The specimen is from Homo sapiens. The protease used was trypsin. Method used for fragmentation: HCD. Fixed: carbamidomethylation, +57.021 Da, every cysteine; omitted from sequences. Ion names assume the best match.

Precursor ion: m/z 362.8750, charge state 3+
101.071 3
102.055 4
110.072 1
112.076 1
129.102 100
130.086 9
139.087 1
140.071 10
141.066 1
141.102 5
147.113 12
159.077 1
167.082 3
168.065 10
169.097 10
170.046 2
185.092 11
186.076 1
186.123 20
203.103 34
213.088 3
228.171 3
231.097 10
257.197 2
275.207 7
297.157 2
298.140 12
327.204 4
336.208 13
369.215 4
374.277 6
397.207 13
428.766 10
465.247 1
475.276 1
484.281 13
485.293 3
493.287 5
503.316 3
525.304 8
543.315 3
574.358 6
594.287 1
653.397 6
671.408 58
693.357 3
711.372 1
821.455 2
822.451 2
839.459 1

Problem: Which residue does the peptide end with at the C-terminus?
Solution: Lysine, K.

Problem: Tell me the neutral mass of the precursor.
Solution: Applying (m/z − 1.00728) × 3 yields 1085.603 Da.

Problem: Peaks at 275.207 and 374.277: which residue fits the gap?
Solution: A residue mass of 99.068, that of valine (V), matches the observed gap of 99.070.

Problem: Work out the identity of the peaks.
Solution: 102.06 (immonium E) | 129.10 (y1-18) | 130.09 (y1-17) | 141.10 (int PA-28) | 147.11 (y1) | 169.10 (int PA) | 186.12 (int GK) | 203.10 (a2) | 213.09 (b2-18) | 228.17 (int VK) | 231.10 (b2) | 257.20 (y2-18) | 275.21 (y2) | 298.14 (int PAE) | 327.20 (y6-18^2+) | 336.21 (y6^2+) | 374.28 (y3) | 397.21 (int PAEV) | 428.77 (y8^2+) | 484.28 (y9-18^2+) | 493.29 (y9^2+) | 503.32 (y4) | 525.30 (int PAEVK) | 574.36 (y5) | 653.40 (y6-18) | 671.41 (y6)

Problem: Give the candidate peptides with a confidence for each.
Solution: TEGKPAEVKK
Reliability: 99%

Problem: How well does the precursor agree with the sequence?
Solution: Compared with the calculated m/z (362.8766), the error amounts to -4.5 ppm.